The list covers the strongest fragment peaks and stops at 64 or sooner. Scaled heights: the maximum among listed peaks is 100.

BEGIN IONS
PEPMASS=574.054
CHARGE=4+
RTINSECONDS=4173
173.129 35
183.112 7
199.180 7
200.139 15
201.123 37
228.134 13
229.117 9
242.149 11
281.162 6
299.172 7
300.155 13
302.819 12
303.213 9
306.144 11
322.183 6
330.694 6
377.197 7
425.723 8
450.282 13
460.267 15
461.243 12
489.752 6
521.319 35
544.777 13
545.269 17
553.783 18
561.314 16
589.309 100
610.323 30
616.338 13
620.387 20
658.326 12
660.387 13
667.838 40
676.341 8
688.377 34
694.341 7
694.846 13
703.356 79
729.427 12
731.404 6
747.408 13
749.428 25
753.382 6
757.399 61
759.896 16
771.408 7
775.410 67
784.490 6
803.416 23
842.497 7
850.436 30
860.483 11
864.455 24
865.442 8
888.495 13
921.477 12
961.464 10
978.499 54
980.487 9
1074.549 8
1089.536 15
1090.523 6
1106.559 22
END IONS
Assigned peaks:
589.309 b5
703.356 y12++
775.410 b7
757.399 b7-H2O
978.499 y8
667.838 y11++
201.123 internal SL
173.129 internal SL-CO
521.319 y4
688.377 b6
610.323 y10++
749.428 y6
864.455 y7
803.416 y14++
1106.559 y9
620.387 y5
553.783 y9++
545.269 y9-NH3++
759.896 y13++
561.314 a5
1089.536 y9-NH3
460.267 b4
888.495 b8
450.282 y3
544.777 y9-H2O++
300.155 internal LAD
694.846 y12-NH3++
242.149 internal LQ
961.464 y8-NH3
229.117 internal EV
303.213 y2
1074.549 b10
183.112 internal SL-H2O
489.752 y8++
Potential peptides:
1. GRVFEVSLADLQNDEVAFRK: 99%
Share of listed intensity explained: 75%
Bonds covered: 15 of 19
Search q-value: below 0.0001
Precursor neutral mass: 2292.187 Da

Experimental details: Sample origin: Mus musculus. Recorded for this sample: strain: NRAS-mutated mouse melanoma cells; material: cultured melanoma cells; medium: HAM F-12 with 10% fetal bovine serum; extract: anti-ARAF immunoprecipitation, on-bead tryptic digest. Proteolysis: trypsin. Fragmentation: HCD; instrument: Q Exactive HF-X.